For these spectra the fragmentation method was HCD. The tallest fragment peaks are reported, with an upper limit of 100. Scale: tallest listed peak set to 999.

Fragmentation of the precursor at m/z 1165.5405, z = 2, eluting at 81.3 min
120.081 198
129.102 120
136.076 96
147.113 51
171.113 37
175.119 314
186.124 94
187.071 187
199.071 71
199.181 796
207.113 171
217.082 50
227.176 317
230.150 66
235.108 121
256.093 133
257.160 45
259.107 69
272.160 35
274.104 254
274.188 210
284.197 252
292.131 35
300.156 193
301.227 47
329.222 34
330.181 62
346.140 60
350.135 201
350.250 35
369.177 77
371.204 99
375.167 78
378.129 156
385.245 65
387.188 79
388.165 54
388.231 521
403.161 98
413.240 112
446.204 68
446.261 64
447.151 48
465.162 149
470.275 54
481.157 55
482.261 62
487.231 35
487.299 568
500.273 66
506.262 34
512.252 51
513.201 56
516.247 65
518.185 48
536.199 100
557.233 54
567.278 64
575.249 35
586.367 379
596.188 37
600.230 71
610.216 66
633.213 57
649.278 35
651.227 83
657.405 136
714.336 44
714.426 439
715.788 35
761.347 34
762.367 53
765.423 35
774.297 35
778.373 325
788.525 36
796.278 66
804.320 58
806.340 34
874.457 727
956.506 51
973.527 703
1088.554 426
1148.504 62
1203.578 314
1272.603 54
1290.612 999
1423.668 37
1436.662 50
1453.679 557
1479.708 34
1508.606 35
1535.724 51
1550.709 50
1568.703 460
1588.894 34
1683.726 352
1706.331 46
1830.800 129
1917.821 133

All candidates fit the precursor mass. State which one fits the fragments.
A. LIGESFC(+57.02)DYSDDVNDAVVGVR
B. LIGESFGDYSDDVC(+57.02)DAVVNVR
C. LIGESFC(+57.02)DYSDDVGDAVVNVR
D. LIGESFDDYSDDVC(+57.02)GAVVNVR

D, that is, LIGESFDDYSDDVC(+57.02)GAVVNVR.

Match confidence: 99%
Ions assigned:
  175.119 y1
  274.188 y2
  388.231 y3
  487.299 y4
  586.367 y5
  657.405 y6
  714.426 y7
  874.457 y8
  973.527 y9
  1088.554 y10
  1203.578 y11
  1290.612 y12
  1453.679 y13
  1568.703 y14
  1683.726 y15
  1830.800 y16
  1917.821 y17
  227.176 b2
  284.197 b3
  413.240 b4
  500.273 b5
  762.367 b7
  257.160 y2-NH3
  371.204 y3-NH3
  470.275 y4-NH3
  956.506 y9-NH3
  1272.603 y12-H2O
  1436.662 y13-NH3
  482.261 b5-H2O
  199.181 a2
  385.245 a4
  171.113 int(IG)
  187.071 int(GE)
  199.071 int(ES-H2O)
  207.113 int(SF-CO)
  217.082 int(ES)
  235.108 int(SF)
  256.093 int(GES-H2O)
  274.104 int(GES)
  300.156 int(IGE)
  350.135 int(SFD)
  378.129 int(FDD)
  387.188 int(IGES)
  388.165 int(VC(+57.02)GA)
  465.162 int(SFDD)
  481.157 int(DDYS)
  120.081 imm F
  136.076 imm Y